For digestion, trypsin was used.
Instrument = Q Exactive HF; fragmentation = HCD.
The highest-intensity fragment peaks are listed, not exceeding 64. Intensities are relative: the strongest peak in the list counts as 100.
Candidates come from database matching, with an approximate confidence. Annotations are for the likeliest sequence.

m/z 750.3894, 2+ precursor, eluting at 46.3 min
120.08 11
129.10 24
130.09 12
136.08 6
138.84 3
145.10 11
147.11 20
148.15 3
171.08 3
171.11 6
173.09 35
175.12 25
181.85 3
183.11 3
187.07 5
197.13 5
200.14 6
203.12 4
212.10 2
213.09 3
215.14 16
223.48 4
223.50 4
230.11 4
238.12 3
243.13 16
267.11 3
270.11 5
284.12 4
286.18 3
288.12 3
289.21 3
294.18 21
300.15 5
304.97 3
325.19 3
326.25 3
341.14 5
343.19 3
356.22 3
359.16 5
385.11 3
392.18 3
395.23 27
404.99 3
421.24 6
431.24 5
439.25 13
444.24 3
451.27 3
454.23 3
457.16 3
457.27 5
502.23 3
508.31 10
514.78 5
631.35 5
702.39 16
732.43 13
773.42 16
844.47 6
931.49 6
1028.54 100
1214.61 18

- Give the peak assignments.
  a(2)+: 145.10
int LG: 171.11
b(2)+: 173.09
y(1)+: 175.12
int GE: 187.07
int SAA-H2O: 212.10
int SAA: 230.11
int GEP: 284.12
b(3)+: 286.18
int LGE: 300.15
b(4)-H2O+: 325.19
b(4)+: 343.19
y(4)+: 431.24
b(5)-H2O+: 454.23
y(11)++: 514.78
y(6)+: 631.35
y(7)+: 702.39
y(8)+: 773.42
y(9)+: 844.47
y(10)+: 931.49
y(11)+: 1028.54
y(13)+: 1214.61

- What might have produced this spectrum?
  TALGEPSAAASLAQGR, 99%

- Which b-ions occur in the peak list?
  b2, b3 and b4.

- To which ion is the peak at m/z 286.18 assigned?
  Assignment for m/z 286.18: b(3)+, i.e. the first 3 residues (TAL), charge 1+.